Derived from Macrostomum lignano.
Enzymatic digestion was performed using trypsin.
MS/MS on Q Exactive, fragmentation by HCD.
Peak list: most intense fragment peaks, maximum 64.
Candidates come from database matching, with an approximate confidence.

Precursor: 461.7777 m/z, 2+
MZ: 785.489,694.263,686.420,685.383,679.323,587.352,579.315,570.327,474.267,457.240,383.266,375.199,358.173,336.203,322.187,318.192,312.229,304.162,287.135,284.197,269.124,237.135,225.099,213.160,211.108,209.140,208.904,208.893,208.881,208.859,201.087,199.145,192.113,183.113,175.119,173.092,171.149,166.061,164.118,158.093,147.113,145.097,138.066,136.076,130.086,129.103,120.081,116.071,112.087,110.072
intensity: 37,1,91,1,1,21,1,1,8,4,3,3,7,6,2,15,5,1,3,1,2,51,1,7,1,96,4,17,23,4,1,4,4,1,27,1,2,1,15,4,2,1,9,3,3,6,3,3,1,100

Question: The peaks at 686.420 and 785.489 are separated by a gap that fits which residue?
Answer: Observed 99.069, residue mass 99.068, matched to valine (V).

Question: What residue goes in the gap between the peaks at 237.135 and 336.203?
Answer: The step is 99.068; valine (V) has residue mass 99.068 and matches it.

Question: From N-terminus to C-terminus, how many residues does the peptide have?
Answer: Number of residues: 8.

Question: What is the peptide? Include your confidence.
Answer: HVVIVAER (confidence 99%)

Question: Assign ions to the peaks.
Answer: 175.119 (y1), 304.162 (y2), 375.199 (y3), 474.267 (y4), 587.352 (y5), 686.420 (y6), 785.489 (y7), 237.135 (b2), 336.203 (b3), 158.093 (y1-NH3), 287.135 (y2-NH3), 358.173 (y3-NH3), 457.240 (y4-NH3), 570.327 (y5-NH3), 318.192 (b3-H2O), 209.140 (a2), 171.149 (int VV-CO), 173.092 (int AE-CO), 199.145 (int VV), 201.087 (int AE), 213.160 (int VI), 284.197 (int IVA), 312.229 (int VVI), 383.266 (int VIVA), 110.072 (Imm-H), 112.087 (Imm-R-NH3)